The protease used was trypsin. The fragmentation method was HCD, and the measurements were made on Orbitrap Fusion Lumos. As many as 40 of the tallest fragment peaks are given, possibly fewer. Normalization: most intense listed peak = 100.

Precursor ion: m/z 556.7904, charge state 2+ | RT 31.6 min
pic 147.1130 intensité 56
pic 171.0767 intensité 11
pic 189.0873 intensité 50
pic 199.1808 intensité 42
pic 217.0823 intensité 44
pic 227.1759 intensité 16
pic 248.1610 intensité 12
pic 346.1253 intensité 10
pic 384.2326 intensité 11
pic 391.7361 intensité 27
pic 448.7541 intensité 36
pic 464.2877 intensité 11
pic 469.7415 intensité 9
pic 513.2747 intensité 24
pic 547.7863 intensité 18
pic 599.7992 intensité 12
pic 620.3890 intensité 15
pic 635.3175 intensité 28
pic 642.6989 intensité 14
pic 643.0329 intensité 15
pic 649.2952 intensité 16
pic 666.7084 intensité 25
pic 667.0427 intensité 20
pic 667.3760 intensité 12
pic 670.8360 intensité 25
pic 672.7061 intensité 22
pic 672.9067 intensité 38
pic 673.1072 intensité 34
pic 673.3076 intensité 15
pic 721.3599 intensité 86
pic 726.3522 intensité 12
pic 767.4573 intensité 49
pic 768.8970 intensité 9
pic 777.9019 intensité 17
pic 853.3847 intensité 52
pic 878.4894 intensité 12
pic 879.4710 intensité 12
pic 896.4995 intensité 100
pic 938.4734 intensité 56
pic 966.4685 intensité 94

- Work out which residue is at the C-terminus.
  K = lysine.

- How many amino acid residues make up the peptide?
  Residue count: 9.

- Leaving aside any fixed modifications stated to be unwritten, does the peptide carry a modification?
  Negative.

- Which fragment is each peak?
  y7	896.4995
b8	966.4685
a8	938.4734
y1	147.1130
b7	853.3847
a2	189.0873
y6	767.4573
b2	217.0823
y7++	448.7541
y8++	513.2747
prec-H2O++	547.7863
b5	649.2952
y5	620.3890
y7-H2O	878.4894
y7-NH3	879.4710
y6++	384.2326
y4	464.2877
b3	346.1253

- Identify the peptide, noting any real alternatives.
  SEEFRFGIK
Confidence in the match: 0.99